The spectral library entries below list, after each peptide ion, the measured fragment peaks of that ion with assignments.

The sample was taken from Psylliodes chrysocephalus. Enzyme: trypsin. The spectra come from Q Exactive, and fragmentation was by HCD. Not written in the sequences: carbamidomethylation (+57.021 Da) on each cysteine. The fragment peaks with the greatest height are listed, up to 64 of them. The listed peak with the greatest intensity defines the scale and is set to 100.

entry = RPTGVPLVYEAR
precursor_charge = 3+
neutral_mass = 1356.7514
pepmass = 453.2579
m/z: 101.072; Int: 7
m/z: 110.072; Int: 7
m/z: 120.081; Int: 44
m/z: 129.102; Int: 64
m/z: 130.086; Int: 15
m/z: 136.076; Int: 42 (imm Y)
m/z: 147.113; Int: 21
m/z: 158.093; Int: 7 (y1-NH3+)
m/z: 166.086; Int: 7
m/z: 169.097; Int: 6
m/z: 173.129; Int: 6
m/z: 175.119; Int: 18 (y1+)
m/z: 183.113; Int: 29
m/z: 183.149; Int: 29 (internal-PL-CO)
m/z: 185.165; Int: 13
m/z: 187.144; Int: 10
m/z: 197.129; Int: 10 (internal-VP)
m/z: 201.123; Int: 10
m/z: 203.103; Int: 8
m/z: 211.144; Int: 15 (internal-PL)
m/z: 215.139; Int: 10
m/z: 217.136; Int: 14
m/z: 242.151; Int: 10
m/z: 245.131; Int: 6
m/z: 246.156; Int: 34 (y2+)
m/z: 247.110; Int: 6
m/z: 256.153; Int: 8 (b5++)
m/z: 260.197; Int: 6
m/z: 262.140; Int: 8
m/z: 267.149; Int: 9
m/z: 269.635; Int: 6 (y4++)
m/z: 279.158; Int: 73
m/z: 294.181; Int: 7
m/z: 304.679; Int: 22 (b6++)
m/z: 306.119; Int: 6
m/z: 326.172; Int: 6
m/z: 330.166; Int: 8
m/z: 375.196; Int: 15 (y3+)
m/z: 412.232; Int: 23 (b4+)
m/z: 424.235; Int: 15 (y7++)
m/z: 428.288; Int: 11
m/z: 449.192; Int: 18
m/z: 472.276; Int: 21
m/z: 483.303; Int: 35 (a5+)
m/z: 511.299; Int: 100 (b5+)
m/z: 515.316; Int: 8
m/z: 529.814; Int: 7
m/z: 538.262; Int: 71 (y4+)
m/z: 612.256; Int: 11
m/z: 612.367; Int: 10
m/z: 613.261; Int: 13
m/z: 614.255; Int: 6
m/z: 637.330; Int: 60 (y5+)
m/z: 662.367; Int: 12
m/z: 663.348; Int: 7
m/z: 669.394; Int: 15
m/z: 693.330; Int: 6
m/z: 693.455; Int: 15
m/z: 721.438; Int: 45 (b7+)
m/z: 750.416; Int: 18 (y6+)
m/z: 791.399; Int: 10
m/z: 806.438; Int: 8
m/z: 820.505; Int: 7 (b8+)
m/z: 847.463; Int: 8 (y7+)
//
Estimated probability: 99%

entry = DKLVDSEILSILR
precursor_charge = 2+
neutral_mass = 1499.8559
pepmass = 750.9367
m/z: 110.072; Int: 3
m/z: 116.171; Int: 3
m/z: 120.081; Int: 6
m/z: 127.178; Int: 3
m/z: 129.102; Int: 56
m/z: 136.076; Int: 7
m/z: 147.113; Int: 4
m/z: 157.133; Int: 4
m/z: 175.119; Int: 19 (y1+)
m/z: 183.113; Int: 4 (internal-LS-H2O)
m/z: 184.109; Int: 5
m/z: 185.129; Int: 4
m/z: 185.165; Int: 6 (internal-LV-CO)
m/z: 197.165; Int: 5
m/z: 198.124; Int: 5
m/z: 201.123; Int: 5 (internal-LS)
m/z: 209.092; Int: 17
m/z: 213.160; Int: 4 (internal-LV)
m/z: 226.119; Int: 60 (b2-H2O+)
m/z: 227.100; Int: 6 (b2-NH3+)
m/z: 227.125; Int: 5
m/z: 241.154; Int: 4
m/z: 244.129; Int: 61 (b2+)
m/z: 252.171; Int: 4
m/z: 260.197; Int: 4
m/z: 270.180; Int: 14
m/z: 271.179; Int: 4 (y2-NH3+)
m/z: 288.202; Int: 8 (y2+)
m/z: 305.120; Int: 3
m/z: 321.193; Int: 4
m/z: 322.176; Int: 3
m/z: 329.219; Int: 12 (a3+)
m/z: 339.202; Int: 47 (b3-H2O+)
m/z: 340.185; Int: 9 (b3-NH3+)
m/z: 341.254; Int: 5 (internal-KLV)
m/z: 343.198; Int: 6
m/z: 357.213; Int: 57 (b3+)
m/z: 369.250; Int: 12
m/z: 401.287; Int: 5 (y3+)
m/z: 428.286; Int: 10 (a4+)
m/z: 439.258; Int: 5 (b4-NH3+)
m/z: 456.282; Int: 32 (b4+)
m/z: 488.320; Int: 18 (y4+)
m/z: 571.308; Int: 15 (b5+)
m/z: 601.402; Int: 17 (y5+)
m/z: 673.401; Int: 4
m/z: 693.424; Int: 11 (y12++)
m/z: 714.487; Int: 18 (y6+)
m/z: 741.933; Int: 8 (precursor-H2O++)
m/z: 742.427; Int: 11 (precursor-NH3++)
m/z: 744.438; Int: 3
m/z: 745.435; Int: 5
m/z: 843.531; Int: 12 (y7+)
m/z: 859.520; Int: 4
m/z: 900.474; Int: 4 (b8+)
m/z: 929.561; Int: 4
m/z: 930.563; Int: 50 (y8+)
m/z: 973.542; Int: 4
m/z: 1045.589; Int: 100 (y9+)
m/z: 1101.607; Int: 4
m/z: 1126.649; Int: 3 (y10-H2O+)
m/z: 1144.657; Int: 91 (y10+)
m/z: 1203.663; Int: 4
m/z: 1257.742; Int: 53 (y11+)
//
Estimated probability: 99%

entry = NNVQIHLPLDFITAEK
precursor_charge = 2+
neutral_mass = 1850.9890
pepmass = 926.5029
m/z: 129.102; Int: 10 (y1-H2O+)
m/z: 130.087; Int: 9 (y1-NH3+)
m/z: 136.076; Int: 15
m/z: 147.113; Int: 15 (y1+)
m/z: 175.119; Int: 10
m/z: 201.123; Int: 23
m/z: 212.067; Int: 12 (b2-NH3+)
m/z: 226.082; Int: 7
m/z: 228.134; Int: 10 (internal-VQ)
m/z: 229.093; Int: 78 (b2+)
m/z: 229.118; Int: 19
m/z: 240.098; Int: 8
m/z: 251.150; Int: 13 (internal-IH)
m/z: 258.145; Int: 17 (y2-H2O+)
m/z: 276.155; Int: 17 (y2+)
m/z: 300.167; Int: 7 (a3+)
m/z: 311.134; Int: 10 (b3-NH3+)
m/z: 328.161; Int: 73 (b3+)
m/z: 336.119; Int: 8
m/z: 345.187; Int: 8
m/z: 347.193; Int: 22 (y3+)
m/z: 357.178; Int: 9
m/z: 358.135; Int: 8
m/z: 439.193; Int: 13 (b4-NH3+)
m/z: 448.240; Int: 43 (y4+)
m/z: 451.230; Int: 15
m/z: 456.220; Int: 49 (b4+)
m/z: 473.240; Int: 7 (internal-PLDF)
m/z: 513.159; Int: 9
m/z: 552.280; Int: 13 (b5-NH3+)
m/z: 561.325; Int: 7 (y5+)
m/z: 569.305; Int: 23 (b5+)
m/z: 572.810; Int: 8 (b10++)
m/z: 582.270; Int: 19
m/z: 646.343; Int: 9 (b11++)
m/z: 678.370; Int: 13 (a6+)
m/z: 689.335; Int: 8 (b6-NH3+)
m/z: 706.363; Int: 49 (b6+)
m/z: 708.392; Int: 21 (y6+)
m/z: 719.330; Int: 37
m/z: 754.414; Int: 8 (y13-NH3++)
m/z: 791.452; Int: 13 (a7+)
m/z: 802.424; Int: 9 (b7-NH3+)
m/z: 812.465; Int: 9 (y14++)
m/z: 818.398; Int: 14
m/z: 819.451; Int: 58 (b7+)
m/z: 823.420; Int: 7 (y7+)
m/z: 917.990; Int: 19 (precursor-NH3++)
m/z: 929.412; Int: 11
m/z: 981.462; Int: 15
m/z: 1010.950; Int: 10
m/z: 1033.557; Int: 100 (y9+)
m/z: 1110.501; Int: 9
m/z: 1144.616; Int: 12 (b10+)
m/z: 1146.642; Int: 32 (y10+)
m/z: 1224.543; Int: 13
m/z: 1283.699; Int: 55 (y11+)
m/z: 1291.680; Int: 11 (b11+)
m/z: 1338.590; Int: 21
m/z: 1396.785; Int: 20 (y12+)
m/z: 1404.765; Int: 8 (b12+)
m/z: 1451.678; Int: 7
m/z: 1522.715; Int: 8
m/z: 1524.843; Int: 10 (y13+)
//
Estimated probability: 99%

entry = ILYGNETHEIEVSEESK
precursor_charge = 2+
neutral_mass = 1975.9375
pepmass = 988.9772
m/z: 136.076; Int: 14 (imm Y)
m/z: 147.113; Int: 11 (y1+)
m/z: 199.180; Int: 36 (a2+)
m/z: 216.134; Int: 9 (y2-H2O+)
m/z: 227.175; Int: 31 (b2+)
m/z: 234.145; Int: 51 (y2+)
m/z: 255.109; Int: 6
m/z: 335.136; Int: 6 (internal-YGN)
m/z: 345.176; Int: 14 (y3-H2O+)
m/z: 346.124; Int: 5 (internal-SEE)
m/z: 363.187; Int: 18 (y3+)
m/z: 390.242; Int: 5 (b3+)
m/z: 464.180; Int: 6 (internal-YGNE)
m/z: 474.222; Int: 5 (y4-H2O+)
m/z: 492.229; Int: 13 (y4+)
m/z: 507.229; Int: 5
m/z: 579.261; Int: 50 (y5+)
m/z: 608.298; Int: 6
m/z: 644.437; Int: 5
m/z: 678.329; Int: 22 (y6+)
m/z: 749.321; Int: 10
m/z: 765.855; Int: 9 (y13++)
m/z: 785.358; Int: 6 (y14-H2O++)
m/z: 794.361; Int: 36 (y14++)
m/z: 807.373; Int: 25 (y7+)
m/z: 862.406; Int: 11
m/z: 866.886; Int: 12 (y15-H2O++)
m/z: 875.891; Int: 100 (y15++)
m/z: 900.458; Int: 5 (a8+)
m/z: 910.411; Int: 6
m/z: 920.459; Int: 19 (y8+)
m/z: 923.925; Int: 6 (y16-NH3++)
m/z: 928.452; Int: 11 (b8+)
m/z: 932.436; Int: 29 (y16++)
m/z: 935.963; Int: 9
m/z: 936.479; Int: 6
m/z: 942.092; Int: 5
m/z: 944.425; Int: 6
m/z: 962.485; Int: 5
m/z: 970.497; Int: 5
m/z: 971.477; Int: 13
m/z: 971.957; Int: 5
m/z: 979.969; Int: 25 (precursor-H2O++)
m/z: 980.461; Int: 36 (precursor-NH3++)
m/z: 1049.499; Int: 20 (y9+)
m/z: 1057.493; Int: 17 (b9+)
m/z: 1073.458; Int: 6
m/z: 1076.527; Int: 5
m/z: 1127.648; Int: 6
m/z: 1132.544; Int: 6
m/z: 1134.542; Int: 5
m/z: 1170.579; Int: 21 (b10+)
m/z: 1172.530; Int: 5
m/z: 1186.557; Int: 32 (y10+)
m/z: 1219.575; Int: 5
m/z: 1287.601; Int: 25 (y11+)
m/z: 1299.617; Int: 19 (b11+)
m/z: 1398.686; Int: 25 (b12+)
m/z: 1416.640; Int: 9 (y12+)
m/z: 1530.681; Int: 9 (y13+)
m/z: 1587.719; Int: 21 (y14+)
m/z: 1614.773; Int: 6 (b14+)
m/z: 1743.801; Int: 16 (b15+)
m/z: 1750.783; Int: 18 (y15+)
//
Estimated probability: 99%